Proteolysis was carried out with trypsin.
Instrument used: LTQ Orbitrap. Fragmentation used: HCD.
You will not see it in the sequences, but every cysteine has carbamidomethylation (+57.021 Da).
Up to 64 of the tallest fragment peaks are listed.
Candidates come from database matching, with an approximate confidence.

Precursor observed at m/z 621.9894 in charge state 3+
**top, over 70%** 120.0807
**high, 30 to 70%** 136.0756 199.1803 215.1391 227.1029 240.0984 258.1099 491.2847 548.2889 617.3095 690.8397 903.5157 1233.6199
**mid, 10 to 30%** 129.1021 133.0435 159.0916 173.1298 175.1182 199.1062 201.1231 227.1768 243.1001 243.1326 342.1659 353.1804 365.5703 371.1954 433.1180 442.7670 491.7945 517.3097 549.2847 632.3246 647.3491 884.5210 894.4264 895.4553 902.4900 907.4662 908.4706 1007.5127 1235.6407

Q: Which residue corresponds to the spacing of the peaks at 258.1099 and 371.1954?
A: The step is 113.0855; leucine or isoleucine (L/I) has residue mass 113.0841 and matches it.

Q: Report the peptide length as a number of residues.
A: The peptide has 15 residues.

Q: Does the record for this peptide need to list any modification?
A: Negative.

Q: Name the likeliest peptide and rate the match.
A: EQIIFPEIDFDKVDR - 0.99

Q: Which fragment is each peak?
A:
120.0807 F immonium
175.1182 y1
240.0984 b2-H2O
258.1099 b2
353.1804 b3-H2O
371.1954 b3
517.3097 y4
617.3095 y10(2+)
632.3246 y5
690.8397 y11(2+)
894.4264 y7
1007.5127 y8
1233.6199 y10

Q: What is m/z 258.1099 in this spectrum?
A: The peak at m/z 258.1099 is the ion b2, which here means the first 2 residues (EQ), charge 1+.

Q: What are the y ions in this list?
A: y1, y4, y5, y7, y8, y10 and y11.